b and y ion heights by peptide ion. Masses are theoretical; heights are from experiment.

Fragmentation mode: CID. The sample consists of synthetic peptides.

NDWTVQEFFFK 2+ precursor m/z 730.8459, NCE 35
230.077: 5% "b2"
294.181: 12% "y2"
416.156: 39% "b3"
423.213: 1% "y6++"
441.250: 34% "y3"
517.204: 24% "b4"
523.271: 1% "y8++"
588.318: 30% "y4"
616.273: 61% "b5"
616.311: 61% "y9++"
673.824: 6% "y10++"
717.361: 31% "y5"
744.331: 5% "b6"
845.419: 78% "y6"
873.374: 15% "b7"
944.488: 53% "y7"
1020.442: 20% "b8"
1045.535: 100% "y8"
1167.510: 14% "b9"
1231.615: 44% "y9"
1314.579: 11% "b10"
1346.642: 1% "y10"

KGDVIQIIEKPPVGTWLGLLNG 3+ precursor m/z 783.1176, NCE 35
257.155: 1% "b5++"
301.151: 1% "b3"
303.166: 3% "y3"
321.184: 1% "b6++"
377.727: 1% "b7++"
400.219: 1% "b4"
416.250: 1% "y4"
434.269: 1% "b8++"
473.272: 3% "y5"
498.790: 1% "b9++"
513.303: 2% "b5"
562.837: 8% "b10++"
586.356: 4% "y6"
611.364: 2% "b11++"
641.362: 2% "b6"
659.890: 1% "b12++"
676.390: 5% "y13++"
709.424: 13% "b13++"
740.912: 4% "y14++"
754.446: 15% "b7"
772.435: 2% "y7"
788.459: 1% "b15++"
797.454: 2% "y15++"
853.996: 1% "y16++"
867.530: 8% "b8"
873.483: 1% "y8"
881.499: 15% "b16++"
930.504: 2% "y9"
938.041: 31% "b17++"
966.551: 38% "b18++"
974.567: 1% "y18++"
996.572: 12% "b9"
1023.093: 100% "b19++"
1024.101: 26% "y19++"
1029.573: 2% "y10"
1079.635: 75% "b20++"
1081.615: 2% "y20++"
1110.125: 2% "y21++"
1124.667: 1% "b10"
1126.625: 1% "y11"
1136.657: 1% "b21++"
1221.720: 1% "b11"
1223.678: 5% "y12"
1318.773: 1% "b12"
1351.773: 1% "y13"
1417.841: 1% "b13"
1474.863: 1% "b14"
1480.816: 1% "y14"

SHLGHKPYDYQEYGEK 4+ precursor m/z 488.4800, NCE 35
147.113: 3% "y1"
167.092: 1% "y3++"
198.106: 1% "b4++"
225.098: 5% "b2"
248.624: 7% "y4++"
266.635: 5% "b5++"
276.155: 2% "y2"
313.145: 1% "y5++"
330.682: 6% "b6++"
333.177: 37% "y3"
338.182: 2% "b3"
345.838: 10% "b9+++"
377.174: 8% "y6++"
379.209: 1% "b7++"
395.204: 1% "b4"
400.193: 26% "b10+++"
442.879: 100% "b11+++"
458.706: 9% "y7++"
460.741: 5% "b8++"
473.886: 1% "y11+++"
496.240: 47% "y4"
516.219: 4% "y8++"
518.254: 21% "b9++"
519.572: 4% "y12+++"
532.263: 3% "b5"
538.579: 2% "y13+++"
540.248: 12% "b13+++"
559.255: 2% "b14+++"
576.274: 4% "y14+++"
599.786: 32% "b10++"
602.269: 3% "b15+++"
621.960: 1% "y15+++"
625.283: 67% "y5"
646.278: 2% "y10++"
660.358: 1% "b6"
663.815: 20% "b11++"
710.325: 3% "y11++"
753.341: 6% "y6"
757.410: 1% "b7"
778.854: 1% "y12++"
807.365: 1% "y13++"
809.868: 1% "b13++"
838.379: 2% "b14++"
863.907: 1% "y14++"
916.405: 1% "y7"
920.474: 1% "b8"
1031.432: 1% "y8"
1035.501: 1% "b9"
1198.564: 1% "b10"

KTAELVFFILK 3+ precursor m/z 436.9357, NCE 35
147.113: 2% "y1"
187.144: 1% "y3++"
215.618: 1% "b4++"
230.150: 1% "b2"
260.197: 7% "y2"
260.678: 7% "y4++"
272.160: 3% "b5++"
301.187: 1% "b3"
321.695: 63% "b6++"
334.213: 62% "y5++"
373.281: 8% "y3"
383.747: 25% "y6++"
395.229: 15% "b7++"
430.230: 13% "b4"
468.763: 3% "b8++"
520.349: 24% "y4"
525.305: 8% "b9++"
540.329: 1% "y9++"
543.314: 74% "b5"
581.847: 13% "b10++"
642.382: 34% "b6"
667.418: 100% "y5"
766.486: 6% "y6"
789.451: 2% "b7"
879.570: 1% "y7"
936.519: 1% "b8"
1049.603: 1% "b9"
1162.687: 1% "b10"

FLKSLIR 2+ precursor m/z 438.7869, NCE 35
175.119: 6% "y1"
261.160: 14% "b2"
288.203: 4% "y2"
295.189: 1% "b5++"
308.711: 45% "y5++"
351.731: 1% "b6++"
365.253: 18% "y6++"
389.255: 4% "b3"
401.287: 9% "y3"
476.287: 3% "b4"
488.319: 73% "y4"
589.371: 2% "b5"
616.414: 100% "y5"
702.455: 6% "b6"
729.498: 5% "y6"

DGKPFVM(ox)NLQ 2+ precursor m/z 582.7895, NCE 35
173.056: 1% "b2"
260.160: 10% "y2"
273.140: 1% "b5++"
301.151: 16% "b3"
322.674: 1% "b6++"
374.203: 9% "y3"
396.191: 2% "b7++"
398.203: 2% "b4"
453.213: 10% "b8++"
496.765: 16% "y8++"
509.755: 37% "b9++"
521.239: 39% "y4"
525.276: 13% "y9++"
545.272: 18% "b5"
620.307: 12% "y5"
644.340: 50% "b6"
767.376: 2% "y6"
791.376: 26% "b7"
864.428: 95% "y7"
905.419: 23% "b8"
992.523: 1% "y8"
1018.503: 100% "b9"
1049.545: 1% "y9"

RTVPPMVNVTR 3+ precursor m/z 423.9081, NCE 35
138.587: 1% "y2++"
175.119: 4% "y1"
179.116: 1% "b3++"
188.121: 1% "y3++"
227.642: 35% "b4++"
245.143: 10% "y4++"
258.156: 1% "b2"
276.167: 100% "y2"
276.169: 100% "b5++"
294.677: 49% "y5++"
341.689: 16% "b6++"
357.224: 26% "b3"
360.197: 3% "y6++"
375.235: 23% "y3"
391.223: 77% "b7++"
408.723: 7% "y7++"
448.245: 25% "b8++"
454.277: 6% "b4"
457.250: 16% "y8++"
489.278: 97% "y4"
497.779: 46% "b9++"
548.303: 11% "b10++"
551.330: 5% "b5"
557.308: 2% "y10++"
588.346: 43% "y5"
682.370: 71% "b6"
719.387: 8% "y6"
781.439: 8% "b7"
816.440: 2% "y7"
895.482: 2% "b8"
913.492: 1% "y8"
994.550: 1% "b9"

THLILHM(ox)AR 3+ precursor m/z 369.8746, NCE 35
120.061: 1% "b2++"
123.582: 1% "y2++"
175.119: 2% "y1"
197.099: 1% "y3++"
233.145: 1% "b4++"
239.114: 32% "b2"
246.156: 4% "y2"
265.629: 10% "y4++"
289.687: 1% "b5++"
322.171: 16% "y5++"
352.198: 22% "b3"
358.216: 16% "b6++"
378.713: 7% "y6++"
393.191: 16% "y3"
431.734: 4% "b7++"
435.255: 100% "y7++"
465.282: 5% "b4"
467.252: 2% "b8++"
503.784: 7% "y8++"
530.250: 10% "y4"
578.366: 7% "b5"
643.334: 8% "y5"
715.425: 1% "b6"
756.419: 1% "y6"

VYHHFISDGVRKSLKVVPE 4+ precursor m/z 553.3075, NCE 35
228.780: 1% "b5+++"
245.113: 21% "y2"
263.139: 3% "b2"
266.475: 1% "b6+++"
269.132: 1% "b4++"
286.176: 1% "y5++"
295.485: 1% "b7+++"
300.524: 1% "y8+++"
333.828: 1% "b8+++"
342.666: 6% "b5++"
342.718: 6% "y6++"
344.182: 2% "y3"
385.580: 15% "y10+++"
385.858: 11% "b10+++"
386.234: 11% "y7++"
399.208: 21% "b6++"
400.198: 5% "b3"
404.587: 4% "y11+++"
442.724: 2% "b7++"
442.930: 2% "y12+++"
443.250: 3% "y4"
450.282: 1% "y8++"
480.590: 2% "b12+++"
500.238: 3% "b8++"
528.332: 3% "y9++"
528.749: 3% "b9++"
537.257: 5% "b4"
547.295: 1% "b14+++"
558.658: 2% "y15+++"
571.345: 1% "y5"
577.866: 1% "y10++"
578.283: 1% "b10++"
604.344: 10% "y16+++"
606.377: 15% "y11++"
656.333: 100% "b11++"
663.891: 9% "y12++"
684.325: 9% "b5"
684.429: 9% "y6"
688.390: 8% "b18+++"
707.407: 38% "y13++"
720.381: 1% "b12++"
763.897: 11% "b13++"
763.949: 11% "y14++"
771.461: 2% "y7"
797.409: 2% "b6"
820.439: 1% "b14++"
837.483: 7% "y15++"
884.441: 3% "b7"
884.486: 3% "b15++"
899.556: 1% "y8"
906.012: 6% "y16++"
934.021: 5% "b16++"
974.542: 1% "y17++"
983.555: 1% "b17++"
999.468: 2% "b8"
1055.657: 1% "y9"
1056.490: 1% "b9"
1154.726: 1% "y10"
1211.747: 1% "y11"
1311.659: 1% "b11"
1413.806: 1% "y13"
1439.754: 1% "b12"

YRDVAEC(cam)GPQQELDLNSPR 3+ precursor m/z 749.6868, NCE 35
218.103: 1% "b3++"
237.127: 1% "y4++"
272.172: 16% "y2"
293.669: 1% "y5++"
303.156: 2% "b5++"
320.172: 3% "b2"
359.204: 30% "y3"
367.677: 1% "b6++"
407.725: 2% "y7++"
435.199: 5% "b3"
472.246: 2% "y8++"
473.247: 38% "y4"
476.203: 2% "b8++"
524.729: 3% "b9++"
534.267: 18% "b4"
536.275: 7% "y9++"
586.331: 39% "y5"
588.759: 26% "b10++"
600.304: 1% "y10++"
605.304: 26% "b5"
648.831: 40% "y11++"
652.788: 51% "b11++"
677.341: 34% "y12++"
701.358: 90% "y6"
717.309: 100% "b12++"
734.347: 43% "b6"
757.357: 8% "y13++"
773.851: 46% "b13++"
814.442: 82% "y7"
821.878: 18% "y14++"
831.365: 60% "b14++"
857.397: 14% "y15++"
887.907: 41% "b15++"
894.377: 34% "b7"
906.931: 2% "y16++"
943.484: 52% "y8"
944.928: 49% "b16++"
951.399: 39% "b8"
964.444: 4% "y17++"
988.444: 43% "b17++"
1036.971: 2% "b18++"
1042.495: 1% "y18++"
1048.452: 1% "b9"
1071.543: 31% "y9"
1176.510: 15% "b10"
1199.601: 3% "y10"
1296.654: 3% "y11"
1304.569: 2% "b11"
1353.676: 4% "y12"
1433.611: 2% "b12"
1513.706: 1% "y13"
1546.695: 1% "b13"
1661.722: 1% "b14"
1774.807: 1% "b15"

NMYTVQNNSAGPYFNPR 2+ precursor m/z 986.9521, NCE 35
386.215: 24% "y3"
409.154: 8% "b3"
461.233: 1% "y8++"
510.202: 4% "b4"
533.283: 17% "y4"
609.270: 5% "b5"
682.821: 3% "y12++"
696.346: 3% "y5"
732.355: 2% "y13++"
737.329: 6% "b6"
793.399: 50% "y6"
850.421: 100% "y7"
851.372: 13% "b7"
864.410: 23% "y15++"
921.458: 35% "y8"
929.931: 5% "y16++"
965.415: 11% "b8"
1008.490: 22% "y9"
1052.447: 12% "b9"
1122.533: 21% "y10"
1123.484: 24% "b10"
1180.505: 19% "b11"
1236.576: 34% "y11"
1364.634: 55% "y12"
1440.621: 6% "b13"
1463.703: 15% "y13"
1564.750: 21% "y14"
1587.690: 30% "b14"
1701.733: 47% "b15"
1727.814: 1% "y15"
1798.785: 3% "b16"